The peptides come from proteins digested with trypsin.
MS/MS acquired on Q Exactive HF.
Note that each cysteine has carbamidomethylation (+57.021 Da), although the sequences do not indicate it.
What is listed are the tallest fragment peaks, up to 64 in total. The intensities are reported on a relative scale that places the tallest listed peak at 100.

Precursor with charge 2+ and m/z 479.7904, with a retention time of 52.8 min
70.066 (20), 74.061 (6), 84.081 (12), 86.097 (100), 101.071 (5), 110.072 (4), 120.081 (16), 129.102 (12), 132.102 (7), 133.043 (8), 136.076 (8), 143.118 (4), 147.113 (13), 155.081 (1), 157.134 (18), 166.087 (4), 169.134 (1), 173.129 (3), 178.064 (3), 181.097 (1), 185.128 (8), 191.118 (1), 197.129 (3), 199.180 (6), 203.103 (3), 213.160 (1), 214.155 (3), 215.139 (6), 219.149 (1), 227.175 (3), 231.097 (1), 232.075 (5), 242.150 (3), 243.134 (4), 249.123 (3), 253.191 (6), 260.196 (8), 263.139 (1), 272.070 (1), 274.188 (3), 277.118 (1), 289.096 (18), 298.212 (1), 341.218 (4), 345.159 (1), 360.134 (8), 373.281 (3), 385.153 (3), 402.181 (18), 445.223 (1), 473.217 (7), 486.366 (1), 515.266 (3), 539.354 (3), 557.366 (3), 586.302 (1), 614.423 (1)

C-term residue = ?
K (lysine).

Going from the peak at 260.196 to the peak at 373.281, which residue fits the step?
Difference 113.085, in line with leucine or isoleucine (L/I) (residue mass 113.084).

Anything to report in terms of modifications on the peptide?
Negative.

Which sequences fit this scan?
{"LACQLILK": "99%"}

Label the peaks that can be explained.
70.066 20 ?
74.061 6 ?
84.081 12 imm K-NH3
86.097 100 imm L/I
101.071 5 imm Q
110.072 4 ?
120.081 16 ?
129.102 12 y1-H2O
132.102 7 ?
133.043 8 imm C(cam)
136.076 8 ?
143.118 4 ?
147.113 13 y1
155.081 1 ?
157.134 18 a2
166.087 4 ?
169.134 1 ?
173.129 3 ?
178.064 3 ?
181.097 1 ?
185.128 8 b2
191.118 1 ?
197.129 3 ?
199.180 6 internal LI-CO
203.103 3 ?
213.160 1 ?
214.155 3 internal QL-CO
215.139 6 ?
219.149 1 ?
227.175 3 internal LI
231.097 1 ?
232.075 5 internal AC
242.150 3 internal QL
243.134 4 ?
249.123 3 ?
253.191 6 ?
260.196 8 y2
263.139 1 ?
272.070 1 ?
274.188 3 ?
277.118 1 ?
289.096 18 internal CQ
298.212 1 ?
341.218 4 ?
345.159 1 b3
360.134 8 internal ACQ
373.281 3 y3
385.153 3 ?
402.181 18 internal CQL
445.223 1 a4
473.217 7 b4
486.366 1 y4
515.266 3 internal CQLI
539.354 3 ?
557.366 3 ?
586.302 1 b5
614.423 1 y5

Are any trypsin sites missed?
The peptide contains none.

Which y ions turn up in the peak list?
y1, y2, y3, y4 and y5.

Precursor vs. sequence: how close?
theoretical_mz=479.7913; error=-2.0 ppm.